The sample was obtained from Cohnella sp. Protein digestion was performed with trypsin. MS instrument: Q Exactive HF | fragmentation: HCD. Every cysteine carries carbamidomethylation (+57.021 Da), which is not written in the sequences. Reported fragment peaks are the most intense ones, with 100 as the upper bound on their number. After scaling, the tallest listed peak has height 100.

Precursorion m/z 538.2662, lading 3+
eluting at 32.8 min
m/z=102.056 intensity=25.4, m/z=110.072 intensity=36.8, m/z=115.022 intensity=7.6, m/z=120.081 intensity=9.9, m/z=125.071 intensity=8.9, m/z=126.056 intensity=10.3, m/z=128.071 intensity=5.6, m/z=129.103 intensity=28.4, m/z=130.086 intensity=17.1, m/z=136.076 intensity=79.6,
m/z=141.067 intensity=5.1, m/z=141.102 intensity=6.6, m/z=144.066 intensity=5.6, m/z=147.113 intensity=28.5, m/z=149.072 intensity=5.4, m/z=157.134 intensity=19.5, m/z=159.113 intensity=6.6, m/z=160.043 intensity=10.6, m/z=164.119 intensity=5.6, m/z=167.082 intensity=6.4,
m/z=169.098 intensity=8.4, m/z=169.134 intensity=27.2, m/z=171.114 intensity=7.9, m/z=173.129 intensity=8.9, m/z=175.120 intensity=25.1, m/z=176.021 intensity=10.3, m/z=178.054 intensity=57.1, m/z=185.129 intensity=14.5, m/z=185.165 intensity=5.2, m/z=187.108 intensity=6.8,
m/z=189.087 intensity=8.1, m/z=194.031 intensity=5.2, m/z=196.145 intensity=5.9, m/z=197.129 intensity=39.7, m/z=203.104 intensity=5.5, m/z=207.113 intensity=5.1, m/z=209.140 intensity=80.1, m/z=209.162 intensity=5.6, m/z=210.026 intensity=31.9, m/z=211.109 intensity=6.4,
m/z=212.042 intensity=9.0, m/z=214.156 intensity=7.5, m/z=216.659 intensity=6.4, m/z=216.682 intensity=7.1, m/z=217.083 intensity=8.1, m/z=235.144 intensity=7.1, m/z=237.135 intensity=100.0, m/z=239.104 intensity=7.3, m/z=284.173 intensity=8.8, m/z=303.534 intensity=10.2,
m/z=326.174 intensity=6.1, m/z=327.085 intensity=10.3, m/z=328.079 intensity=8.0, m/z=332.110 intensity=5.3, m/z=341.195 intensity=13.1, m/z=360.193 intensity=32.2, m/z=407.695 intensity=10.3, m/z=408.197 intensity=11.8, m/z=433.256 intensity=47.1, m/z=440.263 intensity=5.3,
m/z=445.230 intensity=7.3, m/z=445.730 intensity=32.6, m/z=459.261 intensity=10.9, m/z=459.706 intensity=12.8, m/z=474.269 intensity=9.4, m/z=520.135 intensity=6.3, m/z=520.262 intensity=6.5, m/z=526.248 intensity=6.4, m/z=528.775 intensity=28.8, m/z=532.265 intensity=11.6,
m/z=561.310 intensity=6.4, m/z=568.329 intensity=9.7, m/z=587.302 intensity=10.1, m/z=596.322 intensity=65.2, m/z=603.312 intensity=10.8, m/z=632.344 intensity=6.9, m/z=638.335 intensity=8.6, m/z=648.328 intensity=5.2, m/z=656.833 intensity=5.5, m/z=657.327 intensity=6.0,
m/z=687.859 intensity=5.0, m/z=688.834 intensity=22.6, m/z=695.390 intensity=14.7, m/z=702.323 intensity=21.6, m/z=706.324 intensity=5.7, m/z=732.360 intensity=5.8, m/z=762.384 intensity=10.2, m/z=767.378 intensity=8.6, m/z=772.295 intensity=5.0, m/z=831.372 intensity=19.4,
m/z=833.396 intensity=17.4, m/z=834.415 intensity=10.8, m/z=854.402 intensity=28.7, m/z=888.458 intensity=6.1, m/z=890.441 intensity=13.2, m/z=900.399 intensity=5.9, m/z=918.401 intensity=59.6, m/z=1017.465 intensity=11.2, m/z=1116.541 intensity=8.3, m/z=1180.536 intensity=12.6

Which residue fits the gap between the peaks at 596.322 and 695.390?
Gap 99.068: valine (V), residue mass 99.068.

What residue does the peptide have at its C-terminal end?
K (lysine).

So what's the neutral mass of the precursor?
The expression (m/z − 1.00728) × 3 evaluates to 1611.777 Da.

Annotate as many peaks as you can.
- y1, 147.113
- y2, 284.173
- y3, 341.195
- y4, 440.263
- y5, 587.302
- y6, 702.323
- y7, 831.372
- y8, 918.401
- y8^2+, 459.706
- y9, 1017.465
- y10, 1180.536
- y12^2+, 688.834
- b2, 237.135
- b4, 433.256
- b5, 596.322
- b6, 695.390
- y1-H2O, 129.103
- y1-NH3, 130.086
- y8-CH4SO, 854.402
- y8-H2O, 900.399
- y10-CH4SO, 1116.541
- y12-CH4SO^2+, 656.833
- a2, 209.140
- a5, 568.329
- precursor-H2O^3+, 532.265
- int VS-CO, 159.113
- int VS-H2O, 169.098
- int VP-CO, 169.134
- int VS, 187.108
- int SE-CO, 189.087
- int VP, 197.129
- int SE, 217.083
- int SED, 332.110
- int PVY, 360.193
- int VPVY, 459.261
- immonium E, 102.056
- immonium H, 110.072
- immonium Y, 136.076

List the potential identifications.
HVPVYVSEDM[+15.9949]VGHK (0.99)